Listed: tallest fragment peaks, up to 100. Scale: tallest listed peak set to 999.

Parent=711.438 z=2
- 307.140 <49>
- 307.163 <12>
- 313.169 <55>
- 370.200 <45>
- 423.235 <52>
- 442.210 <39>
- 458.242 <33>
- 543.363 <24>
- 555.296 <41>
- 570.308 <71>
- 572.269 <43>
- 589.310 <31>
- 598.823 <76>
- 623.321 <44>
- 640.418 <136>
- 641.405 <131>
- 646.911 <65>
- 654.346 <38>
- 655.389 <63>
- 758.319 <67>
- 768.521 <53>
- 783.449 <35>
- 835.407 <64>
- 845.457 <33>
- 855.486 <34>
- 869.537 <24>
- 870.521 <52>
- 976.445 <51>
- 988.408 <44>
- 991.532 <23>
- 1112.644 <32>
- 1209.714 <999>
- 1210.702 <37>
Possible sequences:
- LVPGWTKPIVVGR, 90%
PTMs: none
Elemental formula: C68H112N18O15
Theoretical neutral mass: 1420.8555 Da
Cleavages seen: 5 of 12
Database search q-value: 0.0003
Measured neutral mass: 1420.861 Da
Stretches of unproven order: L1-V2, G4-T6, I9-R13
Annotation:
- 543.363: y(5)+
- 640.418: y(6)+
- 768.521: y(7)+
- 1112.644: y(10)+
- 1209.714: y(11)+
- 442.210: internal-PGWT
- 570.308: internal-PGWTK

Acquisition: Protease used: trypsin. The instrument used was Q Exactive.